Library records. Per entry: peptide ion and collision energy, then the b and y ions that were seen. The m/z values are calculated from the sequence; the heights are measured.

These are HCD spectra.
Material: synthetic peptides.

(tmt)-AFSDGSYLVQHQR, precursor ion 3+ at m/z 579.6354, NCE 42
-----
175.119 <770> <y1>;
220.622 <60> <y3^2>;
301.207 <540> <b1>;
303.178 <370> <y2>;
440.236 <520> <y3>;
448.276 <420> <b2>;
535.308 <270> <b3>;
568.295 <720> <y4>;
650.335 <850> <b4>;
667.363 <1000> <y5>;
707.356 <540> <b5>;
780.448 <370> <y6>;
794.388 <960> <b6>;
943.511 <80> <y7>;
957.452 <330> <b7>;
1070.536 <80> <b8>
-----

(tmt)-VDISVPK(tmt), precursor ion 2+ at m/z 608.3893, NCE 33
-----
329.239 <280> <b1>;
376.276 <50> <y1>;
444.266 <640> <b2>;
473.328 <1000> <y2>;
557.350 <200> <b3>;
572.397 <90> <y3>;
644.382 <240> <b4>;
659.429 <260> <y4>;
743.450 <420> <b5>;
772.513 <310> <y5>;
887.540 <210> <y6>
-----

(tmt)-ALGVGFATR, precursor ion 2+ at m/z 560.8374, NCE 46
-----
175.119 <750> <y1>;
276.167 <100> <y2>;
301.207 <610> <b1>;
347.204 <80> <y3>;
414.291 <260> <b2>;
471.313 <730> <b3>;
494.272 <40> <y4>;
551.294 <120> <y5>;
570.381 <350> <b4>;
627.403 <1000> <b5>;
650.362 <50> <y6>;
707.383 <170> <y7>;
774.471 <240> <b6>;
820.468 <140> <y8>;
845.508 <50> <b7>
-----

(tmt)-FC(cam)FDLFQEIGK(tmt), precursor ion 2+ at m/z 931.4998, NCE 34
-----
376.276 <350> <y1>;
377.239 <320> <b1>;
433.297 <660> <y2>;
532.321 <330> <y7^2>;
537.269 <230> <b2>;
546.381 <400> <y3>;
675.424 <270> <y4>;
684.338 <120> <b3>;
799.365 <1000> <b4>;
803.482 <280> <y5>;
912.449 <360> <b5>;
950.551 <260> <y6>;
1059.517 <270> <b6>;
1063.635 <420> <y7>;
1178.662 <110> <y8>;
1187.576 <180> <b7>;
1316.618 <330> <b8>;
1325.730 <90> <y9>;
1429.702 <160> <b9>;
1485.761 <160> <y10>;
1486.724 <140> <b10>
-----

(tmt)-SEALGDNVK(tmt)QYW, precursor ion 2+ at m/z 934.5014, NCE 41
-----
205.097 <40> <y1>;
317.202 <390> <b1>;
368.160 <30> <y2>;
446.245 <980> <b2>;
517.282 <830> <b3>;
630.366 <430> <b4>;
686.895 <300> <b9^2>;
687.387 <370> <b5>;
750.925 <190> <b10^2>;
802.414 <1000> <b6>;
832.456 <40> <b11^2>;
853.477 <270> <y4>;
916.457 <730> <b7>;
952.545 <50> <y5>;
1015.526 <310> <b8>;
1066.588 <100> <y6>;
1181.615 <40> <y7>;
1238.637 <70> <y8>
-----

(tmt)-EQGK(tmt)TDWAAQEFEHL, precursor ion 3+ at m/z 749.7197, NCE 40
-----
269.161 <500> <y2>;
359.213 <120> <b1>;
398.203 <40> <y3>;
451.279 <60> <b4^2>;
487.271 <60> <b2>;
501.803 <40> <b5^2>;
544.293 <20> <b3>;
545.272 <20> <y4>;
559.316 <1000> <b6^2>;
652.356 <270> <b7^2>;
687.875 <450> <b8^2>;
723.393 <330> <b9^2>;
787.422 <270> <b10^2>;
851.944 <220> <b11^2>;
852.433 <150> <y12^2>;
901.551 <10> <b4>;
925.478 <30> <b12^2>;
989.999 <20> <b13^2>;
1117.625 <40> <b6>;
1303.705 <10> <b7>;
1374.742 <10> <b8>;
1445.779 <10> <b9>
-----

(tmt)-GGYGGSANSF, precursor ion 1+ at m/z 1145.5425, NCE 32
-----
253.118 <20> <y2>;
287.192 <180> <b1>;
344.213 <270> <b2>;
367.161 <10> <y3>;
507.276 <520> <b3>;
564.298 <390> <b4>;
621.319 <420> <b5>;
708.351 <840> <b6>;
779.389 <600> <b7>;
802.337 <10> <y8>;
859.358 <30> <y9>;
893.431 <1000> <b8>;
980.464 <410> <b9>
-----

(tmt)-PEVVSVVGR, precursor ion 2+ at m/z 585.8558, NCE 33
-----
175.119 <1000> <y1>;
232.140 <200> <y2>;
331.209 <110> <y3>;
430.277 <80> <y4>;
456.266 <730> <b2>;
517.309 <250> <y5>;
555.334 <500> <b3>;
616.378 <440> <y6>;
654.402 <400> <b4>;
715.446 <470> <y7>;
741.434 <500> <b5>;
840.503 <480> <b6>;
844.489 <140> <y8>;
939.571 <320> <b7>;
996.593 <320> <b8>
-----

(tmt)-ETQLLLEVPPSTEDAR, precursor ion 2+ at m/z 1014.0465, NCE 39
-----
175.119 <240> <y1>;
246.156 <1000> <y2>;
359.213 <280> <b1>;
361.183 <110> <y3>;
460.260 <190> <b2>;
490.226 <10> <y4>;
588.319 <560> <b3>;
591.273 <30> <y5>;
678.305 <30> <y6>;
701.403 <540> <b4>;
775.358 <70> <y7>;
814.487 <480> <b5>;
872.411 <590> <y8>;
927.571 <300> <b6>;
971.479 <220> <y9>;
1056.614 <440> <b7>;
1100.522 <130> <y10>;
1155.682 <170> <b8>;
1213.606 <170> <y11>;
1326.690 <140> <y12>;
1439.774 <60> <y13>;
1668.880 <30> <y15>;
1781.937 <10> <b14>
-----

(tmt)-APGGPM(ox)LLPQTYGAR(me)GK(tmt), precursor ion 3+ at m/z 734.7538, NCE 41
-----
301.207 <940> <b1>;
302.211 <90> <y3^2>;
376.276 <90> <y1>;
398.260 <30> <b2>;
433.297 <320> <y2>;
447.772 <60> <y6^2>;
455.282 <120> <b3>;
512.303 <680> <b4>;
609.356 <30> <b5>;
610.851 <770> <y9^2>;
667.393 <210> <y10^2>;
723.935 <70> <y11^2>;
731.473 <60> <y5>;
756.391 <120> <b6>;
869.475 <80> <b7>;
894.536 <60> <y6>;
982.559 <70> <b8>;
995.584 <100> <y7>;
1123.642 <40> <y8>;
1220.695 <1000> <y9>;
1333.779 <140> <y10>;
1446.863 <30> <y11>
-----

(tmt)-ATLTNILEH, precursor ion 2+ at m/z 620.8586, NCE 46
-----
156.077 <780> <y1>;
285.119 <50> <y2>;
301.207 <200> <b1>;
398.203 <10> <y3>;
402.255 <460> <b2>;
515.339 <410> <b3>;
616.387 <520> <b4>;
730.430 <1000> <b5>;
843.514 <110> <b6>
-----